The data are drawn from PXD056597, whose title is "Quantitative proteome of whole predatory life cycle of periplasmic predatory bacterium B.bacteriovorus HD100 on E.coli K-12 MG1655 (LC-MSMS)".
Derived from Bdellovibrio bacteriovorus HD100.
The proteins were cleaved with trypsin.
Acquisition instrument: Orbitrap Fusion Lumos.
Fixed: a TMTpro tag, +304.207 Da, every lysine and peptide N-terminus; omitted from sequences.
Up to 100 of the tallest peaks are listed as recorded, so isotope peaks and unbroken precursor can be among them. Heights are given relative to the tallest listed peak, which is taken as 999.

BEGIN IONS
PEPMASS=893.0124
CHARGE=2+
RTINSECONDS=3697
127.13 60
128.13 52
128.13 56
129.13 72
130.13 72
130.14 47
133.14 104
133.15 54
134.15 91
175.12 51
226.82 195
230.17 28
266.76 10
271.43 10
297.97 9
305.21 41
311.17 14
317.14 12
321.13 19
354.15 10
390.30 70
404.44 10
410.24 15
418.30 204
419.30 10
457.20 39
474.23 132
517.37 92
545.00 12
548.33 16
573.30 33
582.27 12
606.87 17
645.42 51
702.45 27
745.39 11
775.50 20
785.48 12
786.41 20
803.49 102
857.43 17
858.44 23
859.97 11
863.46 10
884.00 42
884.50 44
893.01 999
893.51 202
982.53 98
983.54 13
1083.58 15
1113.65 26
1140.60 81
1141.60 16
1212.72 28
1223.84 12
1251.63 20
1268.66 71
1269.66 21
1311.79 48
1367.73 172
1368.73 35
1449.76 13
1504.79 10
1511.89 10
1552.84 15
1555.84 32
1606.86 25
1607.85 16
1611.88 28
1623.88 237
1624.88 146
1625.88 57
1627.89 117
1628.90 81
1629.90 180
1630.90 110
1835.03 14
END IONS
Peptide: IVQGTPVNVVPSDR
ID confidence: 0.99
PTMs: only the fixed ones | Formula: C72[13C]7H134N20[15N]2O24 | Matched intensity: 69% | Bond coverage: 10 of 13 | Protein's organism: Bdellovibrio bacteriovorus | Precursor neutral mass: 1784.010 Da
Assignments:
ion	m/z
y1	175.12
y4	474.23
y5	573.30
y7	786.41
y9	982.53
y10	1083.58
y11	1140.60
y12	1268.66
y13	1367.73
b1	418.30
b2	517.37
b3	645.42
b4	702.45
b5	803.49
b8	1113.65
b9	1212.72
b10	1311.79
y4-NH3	457.20
y12-NH3	1251.63
b5-H2O	785.48
a1	390.30
a5	775.50
precursor-H2O++	884.00
precursor++	893.01
int(PVN)	311.17
int(PVNV)	410.24
intact tag	305.21
tag reporter	127.13
tag reporter	128.13
tag reporter	128.13
tag reporter	129.13
tag reporter	130.13
tag reporter	130.14
tag reporter	133.14
tag reporter	133.15
tag reporter	134.15
precursor-H2O++ iso1	884.50
precursor++ iso1	893.51
y11 iso1	1141.60
y12 iso1	1269.66
y13 iso1	1368.73